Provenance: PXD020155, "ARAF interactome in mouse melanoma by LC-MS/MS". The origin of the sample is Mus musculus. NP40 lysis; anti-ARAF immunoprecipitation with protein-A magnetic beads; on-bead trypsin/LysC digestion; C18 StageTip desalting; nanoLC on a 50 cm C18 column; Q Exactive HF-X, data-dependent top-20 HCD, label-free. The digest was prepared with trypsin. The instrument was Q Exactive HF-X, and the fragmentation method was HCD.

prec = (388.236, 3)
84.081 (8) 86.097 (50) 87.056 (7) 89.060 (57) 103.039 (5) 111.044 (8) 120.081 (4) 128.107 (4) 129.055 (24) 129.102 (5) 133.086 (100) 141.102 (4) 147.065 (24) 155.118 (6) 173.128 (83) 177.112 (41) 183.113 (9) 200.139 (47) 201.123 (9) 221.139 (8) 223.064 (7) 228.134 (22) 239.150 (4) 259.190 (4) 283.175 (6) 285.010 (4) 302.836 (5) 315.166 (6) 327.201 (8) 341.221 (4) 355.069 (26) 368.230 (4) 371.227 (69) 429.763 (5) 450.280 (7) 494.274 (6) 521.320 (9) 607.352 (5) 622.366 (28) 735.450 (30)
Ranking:
* SLNILTAFRK (99%)
Formula: C53H91N15O14
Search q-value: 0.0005
Species: Mus musculus
Ion assignments: K-NH3 immonium (84.081) | L/I immonium (86.097) | N immonium (87.056) | F immonium (120.081) | y1-H2O (129.102) | a2 (173.128) | b2-H2O (183.113) | b2 (201.123) | b3 (315.166) | int(LNI) (341.221) | y6++ (368.230) | y3 (450.280) | y4 (521.320) | y5 (622.366) | y6 (735.450)